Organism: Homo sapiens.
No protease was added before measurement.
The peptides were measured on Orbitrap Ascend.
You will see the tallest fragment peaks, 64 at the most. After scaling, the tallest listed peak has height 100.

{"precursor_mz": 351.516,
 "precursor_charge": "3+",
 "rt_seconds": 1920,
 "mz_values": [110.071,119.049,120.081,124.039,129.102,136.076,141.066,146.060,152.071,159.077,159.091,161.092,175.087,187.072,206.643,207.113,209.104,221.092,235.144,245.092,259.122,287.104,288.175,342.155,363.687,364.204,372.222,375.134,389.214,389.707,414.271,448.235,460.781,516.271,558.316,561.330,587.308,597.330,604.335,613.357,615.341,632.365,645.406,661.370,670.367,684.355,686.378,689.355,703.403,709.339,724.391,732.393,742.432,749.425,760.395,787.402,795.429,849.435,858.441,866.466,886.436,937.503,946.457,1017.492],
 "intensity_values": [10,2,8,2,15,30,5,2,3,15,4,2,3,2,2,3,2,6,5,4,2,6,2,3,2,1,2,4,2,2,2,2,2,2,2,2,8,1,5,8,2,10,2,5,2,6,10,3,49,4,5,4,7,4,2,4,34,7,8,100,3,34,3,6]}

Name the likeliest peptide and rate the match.
- DAYVRRMAA: very high, 99%

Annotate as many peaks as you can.
- y2, 161.092
- y4, 448.235
- y5, 604.335
- y6, 703.403
- y7, 866.466
- y8, 937.503
- b2, 187.072
- y5-NH3, 587.308
- y6-NH3, 686.378
- y7-NH3, 849.435
- b8-NH3, 946.457
- a2, 159.077
- immonium Y, 136.076